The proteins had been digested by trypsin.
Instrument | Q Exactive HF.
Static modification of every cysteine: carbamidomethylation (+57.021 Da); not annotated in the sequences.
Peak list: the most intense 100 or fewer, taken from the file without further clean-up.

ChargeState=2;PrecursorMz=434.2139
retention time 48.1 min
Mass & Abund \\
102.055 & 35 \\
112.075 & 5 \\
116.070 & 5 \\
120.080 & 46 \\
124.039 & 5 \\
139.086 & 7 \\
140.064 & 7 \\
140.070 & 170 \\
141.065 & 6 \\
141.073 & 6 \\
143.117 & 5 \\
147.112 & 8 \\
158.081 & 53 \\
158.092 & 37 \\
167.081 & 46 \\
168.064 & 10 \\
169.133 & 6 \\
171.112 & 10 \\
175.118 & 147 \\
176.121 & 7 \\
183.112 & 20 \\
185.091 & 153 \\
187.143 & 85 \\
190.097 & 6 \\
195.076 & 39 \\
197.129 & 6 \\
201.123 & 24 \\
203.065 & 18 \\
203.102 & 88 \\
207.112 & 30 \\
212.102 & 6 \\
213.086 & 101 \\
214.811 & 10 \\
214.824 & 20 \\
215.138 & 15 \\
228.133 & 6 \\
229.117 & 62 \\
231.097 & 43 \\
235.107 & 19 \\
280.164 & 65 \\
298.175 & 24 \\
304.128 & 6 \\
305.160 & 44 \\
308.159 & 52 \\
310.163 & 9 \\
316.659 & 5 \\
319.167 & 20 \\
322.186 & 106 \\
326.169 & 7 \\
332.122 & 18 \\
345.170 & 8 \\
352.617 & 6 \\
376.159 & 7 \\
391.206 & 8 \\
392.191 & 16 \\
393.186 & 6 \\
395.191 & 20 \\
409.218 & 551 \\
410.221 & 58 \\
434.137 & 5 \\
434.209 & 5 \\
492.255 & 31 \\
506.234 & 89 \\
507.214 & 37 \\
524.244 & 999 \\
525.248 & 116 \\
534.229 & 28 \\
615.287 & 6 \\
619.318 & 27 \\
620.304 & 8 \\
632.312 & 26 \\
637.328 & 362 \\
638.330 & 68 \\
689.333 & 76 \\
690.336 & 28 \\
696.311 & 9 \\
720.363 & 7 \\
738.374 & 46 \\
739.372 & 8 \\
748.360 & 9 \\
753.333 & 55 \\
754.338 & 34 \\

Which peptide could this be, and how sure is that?
ETIDSFR (0.99)

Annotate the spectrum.
102.055,a1
120.080,imm(F)
158.092,y1-NH3
175.118,y1
176.121,y1+i
187.143,int(TI-CO)
197.129,int(TI-H2O)
201.123,int(ID-CO)
203.065,int(DS)
203.102,a2
207.112,int(SF-CO)
213.086,b2-H2O
215.138,int(TI)
229.117,int(ID)
231.097,b2
235.107,int(SF)
305.160,y2-NH3
310.163,y5-H2O²⁺
319.167,y5²⁺
322.186,y2
326.169,b3-H2O
391.206,y3-H2O
392.191,y3-NH3
409.218,y3
410.221,y3+i
434.209,p²⁺
506.234,y4-H2O
507.214,y4-NH3
524.244,y4
525.248,y4+i
619.318,y5-H2O
620.304,y5-NH3
637.328,y5
638.330,y5+i
720.363,y6-H2O
738.374,y6
739.372,y6+i

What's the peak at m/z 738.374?
Peak m/z 738.374 -> y6: the last 6 residues (TIDSFR), charge 1+.

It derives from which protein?
Uncharacterized protein (AWC38_SpisGene18357, A0A2B4RG31), residues 23 to 29.

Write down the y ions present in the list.
y1, y2, y3, y4, y5 and y6.